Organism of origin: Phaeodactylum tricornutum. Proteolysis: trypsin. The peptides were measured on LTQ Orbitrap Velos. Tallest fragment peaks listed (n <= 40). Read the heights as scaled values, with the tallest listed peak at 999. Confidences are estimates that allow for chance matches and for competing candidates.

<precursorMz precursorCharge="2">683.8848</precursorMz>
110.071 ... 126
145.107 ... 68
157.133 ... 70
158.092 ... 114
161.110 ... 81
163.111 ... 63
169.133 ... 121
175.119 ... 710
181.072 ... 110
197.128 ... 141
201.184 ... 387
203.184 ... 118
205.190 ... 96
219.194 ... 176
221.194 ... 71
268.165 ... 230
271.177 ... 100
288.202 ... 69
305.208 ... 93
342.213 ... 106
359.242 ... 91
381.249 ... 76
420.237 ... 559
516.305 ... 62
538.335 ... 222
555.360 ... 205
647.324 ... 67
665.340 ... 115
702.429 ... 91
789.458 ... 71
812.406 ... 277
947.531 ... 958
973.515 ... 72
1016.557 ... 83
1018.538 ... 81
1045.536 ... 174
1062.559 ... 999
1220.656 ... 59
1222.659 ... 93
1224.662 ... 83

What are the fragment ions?
y1 +R = 175.119 | y2 +L = 288.202 | y3 +A = 359.242 | y5 +PV = 555.360 | y6 +F = 702.429 | y7 +S = 789.458 | y9 +GT = 947.531 | b1 +[iTRAQ8plex]-N[Deamidated] = 420.237 | b4 +GTS = 665.340 | b5 +F = 812.406 | y1-NH3 = 158.092 | y2-NH3 = 271.177 | y3-NH3 = 342.213 | y5-NH3 = 538.335 | b4-H2O = 647.324 | int(PV-CO) = 169.133 | int(PV) = 197.128 | int(PVA) = 268.165 | int(PVAL) = 381.249

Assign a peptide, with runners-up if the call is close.
1) [iTRAQ8plex]-N[Deamidated]GTSFPVALR, probability 99%

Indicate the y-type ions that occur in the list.
y1, y2, y3, y5, y6, y7 and y9.

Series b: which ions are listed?
b1, b4 and b5.